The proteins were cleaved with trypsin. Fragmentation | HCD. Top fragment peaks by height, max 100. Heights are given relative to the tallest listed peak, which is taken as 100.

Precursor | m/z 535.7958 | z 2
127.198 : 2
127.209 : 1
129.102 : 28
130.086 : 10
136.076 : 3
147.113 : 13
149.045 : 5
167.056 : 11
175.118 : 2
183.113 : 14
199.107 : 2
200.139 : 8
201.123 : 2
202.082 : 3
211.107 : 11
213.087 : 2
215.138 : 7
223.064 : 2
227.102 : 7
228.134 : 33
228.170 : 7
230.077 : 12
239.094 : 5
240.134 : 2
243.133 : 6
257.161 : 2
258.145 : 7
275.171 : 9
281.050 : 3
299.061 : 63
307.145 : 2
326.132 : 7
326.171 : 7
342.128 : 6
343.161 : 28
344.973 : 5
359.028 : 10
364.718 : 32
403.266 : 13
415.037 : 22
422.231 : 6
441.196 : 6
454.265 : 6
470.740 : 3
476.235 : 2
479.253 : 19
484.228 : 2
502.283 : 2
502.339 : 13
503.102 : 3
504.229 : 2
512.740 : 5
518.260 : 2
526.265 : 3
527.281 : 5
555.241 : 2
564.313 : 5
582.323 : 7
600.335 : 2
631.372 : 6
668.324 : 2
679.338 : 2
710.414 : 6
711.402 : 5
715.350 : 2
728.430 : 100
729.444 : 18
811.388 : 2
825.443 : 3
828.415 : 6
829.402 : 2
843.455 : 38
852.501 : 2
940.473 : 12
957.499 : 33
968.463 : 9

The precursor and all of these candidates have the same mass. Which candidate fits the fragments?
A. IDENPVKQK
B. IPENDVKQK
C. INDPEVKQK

Choose C, INDPEVKQK.

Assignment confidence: 99%
Peak labels:
mz,ion
147.113,y1
275.171,y2
403.266,y3
502.339,y4
631.372,y5
728.430,y6
364.718,y6++
843.455,y7
422.231,y7++
957.499,y8
479.253,y8++
228.134,b2
343.161,b3
668.324,b6
129.102,y1-H2O
130.086,y1-NH3
257.161,y2-H2O
258.145,y2-NH3
710.414,y6-H2O
711.402,y6-NH3
825.443,y7-H2O
940.473,y8-NH3
470.740,y8-NH3++
211.107,b2-NH3
326.132,b3-NH3
200.139,a2
527.281,p-NH3++
199.107,int PE-CO
202.082,int ND-CO
213.087,int DP
227.102,int PE
228.170,int VK
230.077,int ND
326.171,int PEV
342.128,int DPE
441.196,int DPEV
454.265,int PEVK
582.323,int PEVKQ